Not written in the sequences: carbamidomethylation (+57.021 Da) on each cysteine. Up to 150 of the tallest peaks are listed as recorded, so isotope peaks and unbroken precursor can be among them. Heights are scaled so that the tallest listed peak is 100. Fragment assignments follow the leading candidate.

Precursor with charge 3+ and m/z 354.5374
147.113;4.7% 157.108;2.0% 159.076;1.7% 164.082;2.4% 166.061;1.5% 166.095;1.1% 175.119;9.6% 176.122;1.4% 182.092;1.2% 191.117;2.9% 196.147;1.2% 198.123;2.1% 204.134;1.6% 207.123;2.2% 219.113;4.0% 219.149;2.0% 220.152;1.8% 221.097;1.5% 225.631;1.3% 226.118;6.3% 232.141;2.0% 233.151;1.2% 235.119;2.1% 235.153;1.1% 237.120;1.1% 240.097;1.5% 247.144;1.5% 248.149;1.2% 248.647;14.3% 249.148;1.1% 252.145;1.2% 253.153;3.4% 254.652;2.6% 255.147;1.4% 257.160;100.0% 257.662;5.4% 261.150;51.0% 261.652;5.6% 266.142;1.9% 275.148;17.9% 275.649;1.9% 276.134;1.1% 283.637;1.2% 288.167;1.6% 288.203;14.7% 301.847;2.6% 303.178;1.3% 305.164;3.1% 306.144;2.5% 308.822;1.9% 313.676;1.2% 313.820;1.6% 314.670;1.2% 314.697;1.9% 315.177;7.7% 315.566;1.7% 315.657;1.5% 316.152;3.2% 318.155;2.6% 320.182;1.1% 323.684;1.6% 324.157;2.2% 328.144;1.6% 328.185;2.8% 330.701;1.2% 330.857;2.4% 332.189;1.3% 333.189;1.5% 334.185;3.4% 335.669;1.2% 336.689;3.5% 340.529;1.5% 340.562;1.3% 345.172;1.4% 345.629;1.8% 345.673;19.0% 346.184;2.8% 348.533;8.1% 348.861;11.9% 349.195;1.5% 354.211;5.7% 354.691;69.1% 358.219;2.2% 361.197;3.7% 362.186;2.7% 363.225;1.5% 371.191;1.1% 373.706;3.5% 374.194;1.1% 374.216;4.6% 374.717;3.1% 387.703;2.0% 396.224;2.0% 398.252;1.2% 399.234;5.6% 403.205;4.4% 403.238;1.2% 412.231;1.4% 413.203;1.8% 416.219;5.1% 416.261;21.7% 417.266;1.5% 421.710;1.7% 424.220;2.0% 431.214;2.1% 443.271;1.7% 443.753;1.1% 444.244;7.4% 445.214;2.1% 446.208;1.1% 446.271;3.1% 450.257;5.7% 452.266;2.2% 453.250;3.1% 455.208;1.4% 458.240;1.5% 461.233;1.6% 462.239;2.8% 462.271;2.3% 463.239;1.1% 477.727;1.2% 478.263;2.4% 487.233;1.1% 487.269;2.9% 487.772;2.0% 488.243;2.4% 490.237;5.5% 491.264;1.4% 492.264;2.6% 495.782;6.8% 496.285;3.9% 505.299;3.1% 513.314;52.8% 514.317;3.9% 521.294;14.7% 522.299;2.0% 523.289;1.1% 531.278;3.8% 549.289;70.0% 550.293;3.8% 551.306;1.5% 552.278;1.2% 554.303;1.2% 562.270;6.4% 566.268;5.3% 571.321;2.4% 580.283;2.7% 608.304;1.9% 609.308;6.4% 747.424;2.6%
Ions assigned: y1-H2O at 157.11; b2 at 159.08; y1 at 175.12; y1 iso1 at 176.12; internal PQ-CO at 198.12; internal PH-CO at 207.12; internal PQ at 226.12; internal PH at 235.12; y4-NH3++ at 248.65; y4-NH3++ iso1 at 249.15; y4++ at 257.16; y4++ iso1 at 257.66; b5-H2O++ at 266.14; b5++ at 275.15; b5++ iso1 at 275.65; y2 at 288.20; y7+++ at 301.85; b6-H2O++ at 314.67; b3 at 315.18; y8+++ at 330.86; precursor-H2O+++ at 348.53; precursor-NH3+++ at 348.86; precursor-NH3+++ iso1 at 349.20; y6++ at 374.22; y6++ iso1 at 374.72; b7++ at 387.70; y3-H2O at 398.25; y3-NH3 at 399.23; b4 at 412.23; y3 at 416.26; y3 iso1 at 417.27; y7-NH3++ at 443.75; b8++ at 444.24; y7++ at 452.27; y8-NH3++ at 487.27; y8-NH3++ iso1 at 487.77; y8++ at 495.78; y8++ iso1 at 496.29; y4 at 513.31; y4 iso1 at 514.32; a5 at 521.29; a5 iso1 at 522.30; b5-H2O at 531.28; b5 at 549.29; b5 iso1 at 550.29; y6 at 747.42
Leading candidate: ASRPHPQLR
Confidence in the match: 99%
Not ruled out: none close
PTMs: none
Molecular formula: C45H76N18O12
Error: +1.3 ppm
Share of listed intensity explained: 55%
Backbone bonds with an ion: 8 of 8
Order taken from the database: none

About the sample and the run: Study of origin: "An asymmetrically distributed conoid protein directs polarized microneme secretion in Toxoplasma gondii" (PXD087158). Sample from Toxoplasma gondii ME49. The sample: extract: streptavidin enrichment of biotinylated proteins, in-gel tryptic digest. Cleaved with trypsin.